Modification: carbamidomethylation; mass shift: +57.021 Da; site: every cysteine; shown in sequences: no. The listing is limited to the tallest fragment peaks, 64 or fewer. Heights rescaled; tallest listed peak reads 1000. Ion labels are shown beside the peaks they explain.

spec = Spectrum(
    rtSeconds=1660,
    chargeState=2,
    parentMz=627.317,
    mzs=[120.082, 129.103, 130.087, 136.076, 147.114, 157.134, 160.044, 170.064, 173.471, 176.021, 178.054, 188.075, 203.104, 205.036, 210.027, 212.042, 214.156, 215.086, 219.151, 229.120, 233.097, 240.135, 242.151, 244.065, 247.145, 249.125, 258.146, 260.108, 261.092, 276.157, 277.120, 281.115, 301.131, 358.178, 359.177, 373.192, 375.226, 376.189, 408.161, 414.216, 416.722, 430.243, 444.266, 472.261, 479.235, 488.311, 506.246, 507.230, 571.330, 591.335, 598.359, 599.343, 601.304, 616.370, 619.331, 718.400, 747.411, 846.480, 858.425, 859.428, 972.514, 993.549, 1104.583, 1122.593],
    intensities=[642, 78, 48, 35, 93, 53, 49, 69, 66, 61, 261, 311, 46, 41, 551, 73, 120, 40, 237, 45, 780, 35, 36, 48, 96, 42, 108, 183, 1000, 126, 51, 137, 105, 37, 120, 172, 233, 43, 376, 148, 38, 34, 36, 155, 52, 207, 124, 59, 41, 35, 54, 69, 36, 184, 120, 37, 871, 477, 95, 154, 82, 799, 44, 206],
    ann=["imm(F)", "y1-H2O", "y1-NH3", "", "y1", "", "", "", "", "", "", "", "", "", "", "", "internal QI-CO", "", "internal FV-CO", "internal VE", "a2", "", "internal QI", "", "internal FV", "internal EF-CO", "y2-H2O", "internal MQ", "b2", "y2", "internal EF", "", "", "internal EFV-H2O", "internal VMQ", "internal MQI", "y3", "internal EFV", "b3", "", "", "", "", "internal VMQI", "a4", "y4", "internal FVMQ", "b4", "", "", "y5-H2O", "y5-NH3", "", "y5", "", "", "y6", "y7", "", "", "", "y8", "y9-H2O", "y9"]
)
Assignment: MEFVMQIVEK [high]
Chemical formula: C56H92N12O16S2
Theoretical neutral mass: 1252.6196 Da
Cleavages seen: 9 of 9
Organism: Kuenenia stuttgartiensis
Observed mass: 1252.619 Da
Residues whose order the peaks leave open: none

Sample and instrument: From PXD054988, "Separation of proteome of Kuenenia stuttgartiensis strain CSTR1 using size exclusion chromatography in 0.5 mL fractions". The sample material stems from Candidatus Kuenenia stuttgartensis. Conditions of this sample: run type: fraction series; strain: CSTR1; material: cell extract; extract: size exclusion fraction F18 (0.5 mL); fraction: F18. The proteins underwent trypsin digestion. How were the spectra acquired? On Orbitrap Fusion, using HCD.